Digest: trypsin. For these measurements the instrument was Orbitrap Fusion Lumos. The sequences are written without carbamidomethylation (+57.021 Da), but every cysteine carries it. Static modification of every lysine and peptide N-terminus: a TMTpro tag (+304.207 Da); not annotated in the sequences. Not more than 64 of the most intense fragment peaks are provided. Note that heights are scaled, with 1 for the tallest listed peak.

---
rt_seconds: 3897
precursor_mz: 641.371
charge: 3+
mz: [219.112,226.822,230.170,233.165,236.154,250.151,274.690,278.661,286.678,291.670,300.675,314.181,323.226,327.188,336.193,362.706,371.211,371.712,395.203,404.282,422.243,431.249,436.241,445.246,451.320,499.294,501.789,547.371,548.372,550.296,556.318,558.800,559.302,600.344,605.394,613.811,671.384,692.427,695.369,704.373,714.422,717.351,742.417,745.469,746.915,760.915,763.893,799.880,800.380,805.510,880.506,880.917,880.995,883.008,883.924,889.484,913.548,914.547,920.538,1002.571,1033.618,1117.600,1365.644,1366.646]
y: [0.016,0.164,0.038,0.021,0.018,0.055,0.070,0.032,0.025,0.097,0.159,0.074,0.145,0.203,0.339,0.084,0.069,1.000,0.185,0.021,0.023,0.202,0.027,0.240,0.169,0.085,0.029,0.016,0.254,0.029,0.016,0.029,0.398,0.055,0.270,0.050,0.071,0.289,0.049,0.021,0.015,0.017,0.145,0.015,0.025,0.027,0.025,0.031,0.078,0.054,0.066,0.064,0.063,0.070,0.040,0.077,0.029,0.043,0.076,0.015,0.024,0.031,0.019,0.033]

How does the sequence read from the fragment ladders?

The neutral mass is 1921.091 Da for the 3+ precursor at m/z 641.371.

y ladder (C-terminus first), start = water + proton (19.018):
y1 451.320: +432.302 = K(+304.21)
y2 548.372: +97.052 = P
y3 605.394: +57.022 = G
y4 692.427: +87.033 = S
y5 805.510: +113.083 = L/I
y6 920.538: +115.028 = D
y7 1033.618: +113.080 = L/I
Difference between MH+ and the last y ion: 888.48 = a gap of unknown composition

Take a proton (1.007) as the start and read the b series from the N-terminus:
b2 499.294: +498.287 = a gap that may be G + H, after taking off the terminal +304.21 (this step gives no order)
b3 600.344: +101.050 = T
b4 671.384: +71.040 = A
b5 742.417: +71.033 = A
b6 889.484: +147.067 = F
b7 1002.571: +113.087 = L/I
b8 1117.600: +115.029 = D

Together the steps give [498.287 Da]TAAFLDLSGPK, with each open stretch written as its mass. L = Leu or Ile.

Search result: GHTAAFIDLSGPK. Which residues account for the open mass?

498.287 = [TMTpro]-GH (calculated 498.288)
Its calculated mass is 1921.092 Da, and the precursor gives 1921.091.

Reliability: very strong, 99%
Fragment ions:
y1 451.320
y2 548.372
y2++ 274.690
y3 605.394
y4 692.427
y5 805.510
y6 920.538
y7 1033.618
b2 499.294
b2++ 250.151
b3 600.344
b3++ 300.675
b4 671.384
b4++ 336.193
b5 742.417
b5++ 371.712
b6 889.484
b6++ 445.246
b7 1002.571
b7++ 501.789
b8 1117.600
b8++ 559.302
b3-H2O++ 291.670
b4-H2O++ 327.188
b5-H2O++ 362.706
b6-H2O++ 436.241
b8-H2O++ 550.296
a5 714.422
int. AF 219.112